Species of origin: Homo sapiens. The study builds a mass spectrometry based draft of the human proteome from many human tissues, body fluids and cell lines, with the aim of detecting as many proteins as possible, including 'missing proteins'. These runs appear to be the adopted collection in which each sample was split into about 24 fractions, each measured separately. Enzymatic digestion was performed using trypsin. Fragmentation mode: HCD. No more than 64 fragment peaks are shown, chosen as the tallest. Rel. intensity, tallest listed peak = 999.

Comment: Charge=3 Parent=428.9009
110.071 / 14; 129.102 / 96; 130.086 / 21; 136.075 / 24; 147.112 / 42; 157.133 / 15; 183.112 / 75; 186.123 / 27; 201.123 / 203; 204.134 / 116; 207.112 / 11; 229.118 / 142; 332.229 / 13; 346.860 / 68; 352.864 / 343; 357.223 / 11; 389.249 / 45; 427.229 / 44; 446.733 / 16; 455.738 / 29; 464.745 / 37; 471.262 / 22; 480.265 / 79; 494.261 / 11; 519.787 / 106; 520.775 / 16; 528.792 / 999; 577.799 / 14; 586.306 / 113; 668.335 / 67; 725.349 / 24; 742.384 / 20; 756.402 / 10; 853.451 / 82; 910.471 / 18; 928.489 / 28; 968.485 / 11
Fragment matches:
129.102,y1-H2O
130.086,y1-NH3
147.112,y1
186.123,y2-H2O
201.123,a2
204.134,y2
229.118,b2
332.229,y3
352.864,y10³⁺
389.249,y4
471.262,y9-H2O²⁺
480.265,y9²⁺
519.787,y10-H2O²⁺
528.792,y10²⁺
586.306,y11²⁺
668.335,int(PGRIED)
First choice: LDPGRIEDGKGK [confident, 99%]
Modified residues: none; Elemental formula: C54H93N17O19; Monoisotopic mass: 1283.6834 Da; Precursor mass error: -1.9 ppm; Share of listed intensity explained: 81%; Bonds covered: 7 of 11; From protein: Semaphorin-3B (SEMA3B, Q13214); Position in protein: 156-167; Organism: Homo sapiens; Residues whose order the peaks leave open: G4-D8